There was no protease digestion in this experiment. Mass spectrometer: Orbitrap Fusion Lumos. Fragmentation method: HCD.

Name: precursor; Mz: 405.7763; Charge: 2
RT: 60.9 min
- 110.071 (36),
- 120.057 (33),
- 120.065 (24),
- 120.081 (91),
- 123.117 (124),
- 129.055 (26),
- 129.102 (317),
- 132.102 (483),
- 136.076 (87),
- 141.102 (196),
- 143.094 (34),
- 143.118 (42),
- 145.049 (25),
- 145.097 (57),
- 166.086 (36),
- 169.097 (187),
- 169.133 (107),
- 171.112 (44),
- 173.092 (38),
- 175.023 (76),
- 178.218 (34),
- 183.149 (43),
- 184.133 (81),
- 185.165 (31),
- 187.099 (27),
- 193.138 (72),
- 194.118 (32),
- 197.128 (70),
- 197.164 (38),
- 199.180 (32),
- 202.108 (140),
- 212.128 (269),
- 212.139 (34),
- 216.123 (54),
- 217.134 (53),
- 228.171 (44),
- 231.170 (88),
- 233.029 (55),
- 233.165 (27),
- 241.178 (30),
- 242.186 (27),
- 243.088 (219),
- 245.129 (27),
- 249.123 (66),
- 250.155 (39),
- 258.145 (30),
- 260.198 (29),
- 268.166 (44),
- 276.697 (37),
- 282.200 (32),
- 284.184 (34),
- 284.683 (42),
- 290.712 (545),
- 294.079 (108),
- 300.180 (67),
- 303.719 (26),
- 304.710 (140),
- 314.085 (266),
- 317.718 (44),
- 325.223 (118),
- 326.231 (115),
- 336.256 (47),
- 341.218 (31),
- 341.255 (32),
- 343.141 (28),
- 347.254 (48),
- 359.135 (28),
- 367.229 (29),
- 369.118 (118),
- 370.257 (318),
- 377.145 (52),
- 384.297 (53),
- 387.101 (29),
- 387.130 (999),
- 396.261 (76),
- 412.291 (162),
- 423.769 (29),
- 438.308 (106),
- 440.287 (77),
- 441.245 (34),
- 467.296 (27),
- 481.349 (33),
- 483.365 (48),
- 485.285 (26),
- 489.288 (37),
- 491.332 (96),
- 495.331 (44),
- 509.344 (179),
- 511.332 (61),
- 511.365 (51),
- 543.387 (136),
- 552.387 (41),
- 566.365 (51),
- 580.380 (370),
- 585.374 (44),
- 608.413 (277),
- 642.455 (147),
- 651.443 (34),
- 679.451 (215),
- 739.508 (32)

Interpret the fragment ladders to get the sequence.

Precursor: m/z 405.7763; charge: 2+; neutral mass: 809.538 Da.

y-ion ladder, read starting at the C-terminus, from H2O plus a proton (19.018):
y1 132.102: +113.084 = L/I
y2 231.170: +99.068 = V
y 543.387: +312.217 = perhaps R + R
y 642.455: +99.068 = V
y 739.508: +97.053 = P
How far from the last y ion to MH+? 71.04 = A

We read the b series from the N-terminus, starting from a proton (1.007):
b2 169.097: +168.090 = perhaps A + P (order unknown)
b3 268.166: +99.069 = V
b4 396.261: +128.095 = K
b5 509.344: +113.083 = L/I
b6 580.380: +71.036 = A
b7 679.451: +99.071 = V
The last b ion falls 113.08 short of MH+ minus water, which corresponds to L/I

Spectrum assigned to APVKIAVI (calc. 809.537 Da). The steps do not tell L from I, so the letters chosen there are not shown by the ladders.

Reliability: 0.99
Fragment assignments: y1 (132.102), b6 (580.380), y7++ (370.257), internal-PVKIAV (608.413), b7 (679.451), a2 (141.102), b2 (169.097), b5 (509.344), internal-VKIA (412.291), y6 (642.455), y5 (543.387), internal-PVK (325.223), internal-PVKI (438.308), b5-H2O (491.332), y2 (231.170), b4 (396.261), b3 (268.166), a6 (552.387), b3-H2O (250.155), a5 (481.349), y7 (739.508), internal-VKI (341.255)